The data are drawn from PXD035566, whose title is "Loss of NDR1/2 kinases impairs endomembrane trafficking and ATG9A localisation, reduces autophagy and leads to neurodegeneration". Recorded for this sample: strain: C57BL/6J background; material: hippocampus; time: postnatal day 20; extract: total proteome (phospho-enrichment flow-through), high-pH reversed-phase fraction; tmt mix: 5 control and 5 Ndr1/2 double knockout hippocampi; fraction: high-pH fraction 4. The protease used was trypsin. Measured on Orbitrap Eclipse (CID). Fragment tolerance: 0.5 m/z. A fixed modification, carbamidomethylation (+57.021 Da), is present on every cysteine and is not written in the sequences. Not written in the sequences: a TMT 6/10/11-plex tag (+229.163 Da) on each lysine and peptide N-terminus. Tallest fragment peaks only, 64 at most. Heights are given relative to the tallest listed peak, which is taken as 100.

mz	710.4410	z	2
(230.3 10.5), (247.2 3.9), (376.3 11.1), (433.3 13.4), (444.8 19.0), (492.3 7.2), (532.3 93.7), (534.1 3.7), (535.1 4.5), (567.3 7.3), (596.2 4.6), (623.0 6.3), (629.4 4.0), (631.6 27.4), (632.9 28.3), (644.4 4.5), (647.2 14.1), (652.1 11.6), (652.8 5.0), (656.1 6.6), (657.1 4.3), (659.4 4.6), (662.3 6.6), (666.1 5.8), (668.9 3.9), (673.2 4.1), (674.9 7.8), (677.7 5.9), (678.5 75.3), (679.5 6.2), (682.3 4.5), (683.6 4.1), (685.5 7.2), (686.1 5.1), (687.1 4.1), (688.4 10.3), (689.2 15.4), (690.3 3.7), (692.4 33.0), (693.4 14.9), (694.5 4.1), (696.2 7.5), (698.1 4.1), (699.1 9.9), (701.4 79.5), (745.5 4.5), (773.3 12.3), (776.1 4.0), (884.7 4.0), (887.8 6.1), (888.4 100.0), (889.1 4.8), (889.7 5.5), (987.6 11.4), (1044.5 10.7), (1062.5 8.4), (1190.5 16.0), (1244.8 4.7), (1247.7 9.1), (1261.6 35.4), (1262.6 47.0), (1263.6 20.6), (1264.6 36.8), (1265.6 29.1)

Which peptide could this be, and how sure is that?
GKEDVGK - 99%

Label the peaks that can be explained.
888.4 b4 | 532.3 y3 | 701.4 precursor-H2O²⁺ | 444.8 b4²⁺ | 647.2 y4 | 433.3 y2 | 773.3 b3 | 987.6 b5 | 376.3 y1 | 1044.5 b6 | 567.3 y6²⁺ | 644.4 b2 | 745.5 a3 | 629.4 y4-H2O